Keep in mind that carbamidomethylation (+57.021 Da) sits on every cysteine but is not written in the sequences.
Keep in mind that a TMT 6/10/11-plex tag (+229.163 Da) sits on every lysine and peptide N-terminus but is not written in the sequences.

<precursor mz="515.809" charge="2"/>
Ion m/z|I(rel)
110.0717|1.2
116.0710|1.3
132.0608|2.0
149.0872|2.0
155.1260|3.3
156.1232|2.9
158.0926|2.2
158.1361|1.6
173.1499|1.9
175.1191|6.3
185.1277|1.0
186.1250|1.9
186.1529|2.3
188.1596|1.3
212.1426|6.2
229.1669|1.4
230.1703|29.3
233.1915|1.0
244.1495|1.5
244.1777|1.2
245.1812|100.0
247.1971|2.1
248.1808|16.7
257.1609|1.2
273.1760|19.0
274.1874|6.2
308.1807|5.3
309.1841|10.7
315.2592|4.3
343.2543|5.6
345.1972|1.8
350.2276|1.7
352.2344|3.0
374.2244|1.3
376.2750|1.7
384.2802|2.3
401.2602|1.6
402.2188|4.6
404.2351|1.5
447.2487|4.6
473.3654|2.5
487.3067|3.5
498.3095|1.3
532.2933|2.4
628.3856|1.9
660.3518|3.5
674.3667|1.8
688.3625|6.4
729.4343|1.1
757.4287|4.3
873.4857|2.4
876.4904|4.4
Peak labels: y1 +R 175.1191; y2 +V 274.1874; y6 688.3625; b1 +L 343.2543; b4 +PST 628.3856; b5 +E 757.4287; y1-NH3 158.0926; y2-NH3 257.1609; a1 315.2592; a5 729.4343; tag ion 230.1703
Assignment: LPSTEVR
P(correct): 0.90
Mods: only the fixed ones; Calculated mass: 1029.6021 Da; Bonds covered: 4 of 6

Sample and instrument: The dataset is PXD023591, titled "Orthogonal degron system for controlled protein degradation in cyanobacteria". The sample was prepared from Synechococcus elongatus PCC 7942 = FACHB-805. Enzyme used for proteolysis: trypsin.